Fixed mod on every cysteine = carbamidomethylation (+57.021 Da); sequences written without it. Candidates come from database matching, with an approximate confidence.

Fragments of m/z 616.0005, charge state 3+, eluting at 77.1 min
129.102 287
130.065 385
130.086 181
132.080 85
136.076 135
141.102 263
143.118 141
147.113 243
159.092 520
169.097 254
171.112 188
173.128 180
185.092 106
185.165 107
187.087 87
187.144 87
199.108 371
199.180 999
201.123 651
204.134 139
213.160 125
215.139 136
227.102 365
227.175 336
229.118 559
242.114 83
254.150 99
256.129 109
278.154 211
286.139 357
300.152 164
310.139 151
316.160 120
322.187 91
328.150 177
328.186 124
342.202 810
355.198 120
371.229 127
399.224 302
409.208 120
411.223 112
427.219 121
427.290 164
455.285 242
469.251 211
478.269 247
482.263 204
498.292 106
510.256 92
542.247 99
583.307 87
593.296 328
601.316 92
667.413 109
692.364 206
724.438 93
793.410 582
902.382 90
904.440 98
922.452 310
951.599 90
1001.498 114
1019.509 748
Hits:
- LIDIISATPETVDSLMK | high
Modifications: none; Mass error: -0.5 ppm; Backbone bonds with an ion: 11 of 16; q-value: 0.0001; Species: Helicobacter pylori; Observed mass: 1844.980 Da; Stretches of unproven order: I5-T8, S14-L15
Fragment annotation:
- y1, 147.113
- y2, 278.154
- y4, 478.269
- y5, 593.296
- y6, 692.364
- y7, 793.410
- y8, 922.452
- y9, 1019.509
- y9²⁺, 510.256
- b2, 227.175
- b3, 342.202
- b4, 455.285
- y1-H2O, 129.102
- y1-NH3, 130.086
- y8-H2O, 904.440
- y9-H2O, 1001.498
- a2, 199.180
- a4, 427.290
- TPE-H2O internal, 310.139
- TPE internal, 328.150
- PETV internal, 427.219
- PETVD internal, 542.247

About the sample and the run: The sample: organism: Helicobacter pylori. Protease for the digest: trypsin.